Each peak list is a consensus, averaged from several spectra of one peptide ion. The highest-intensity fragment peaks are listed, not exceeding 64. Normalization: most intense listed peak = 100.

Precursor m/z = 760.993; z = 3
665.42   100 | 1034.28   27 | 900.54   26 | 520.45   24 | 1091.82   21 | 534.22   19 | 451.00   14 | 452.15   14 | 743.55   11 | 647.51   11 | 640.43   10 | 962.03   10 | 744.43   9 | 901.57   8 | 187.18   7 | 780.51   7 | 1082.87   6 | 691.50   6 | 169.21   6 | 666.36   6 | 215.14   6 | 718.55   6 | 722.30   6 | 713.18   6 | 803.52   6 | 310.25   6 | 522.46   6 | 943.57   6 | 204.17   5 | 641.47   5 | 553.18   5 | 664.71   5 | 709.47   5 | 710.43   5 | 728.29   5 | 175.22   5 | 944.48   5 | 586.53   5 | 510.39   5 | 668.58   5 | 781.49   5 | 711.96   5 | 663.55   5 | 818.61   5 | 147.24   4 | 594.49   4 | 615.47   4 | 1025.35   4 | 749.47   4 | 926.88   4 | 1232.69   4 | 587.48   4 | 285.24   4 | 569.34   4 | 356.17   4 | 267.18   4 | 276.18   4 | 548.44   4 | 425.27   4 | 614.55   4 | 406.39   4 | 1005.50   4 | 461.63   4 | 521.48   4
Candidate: VDGSASEHHESSGTPYSYNEK
Estimated probability: 0.99
Formula: C95H137N27O39; Intensity explained: 31%
Annotation: 147.24 is y1, 276.18 is y2, 640.43 is y5, 803.52 is y6, 900.54 is y7, 451.00 is y7++, 1232.69 is y11, 818.61 is y14++, 962.03 is y17++, 1005.50 is y18++, 1034.28 is y19++, 1091.82 is y20++, 215.14 is b2, 691.50 is b14++, 187.18 is a2, 641.47 is y5 M+1, 901.57 is y7 M+1

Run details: The sample was taken from Zea mays. Ions fragmented via HCD. MS2 resolution: low (0.5 m/z tolerance).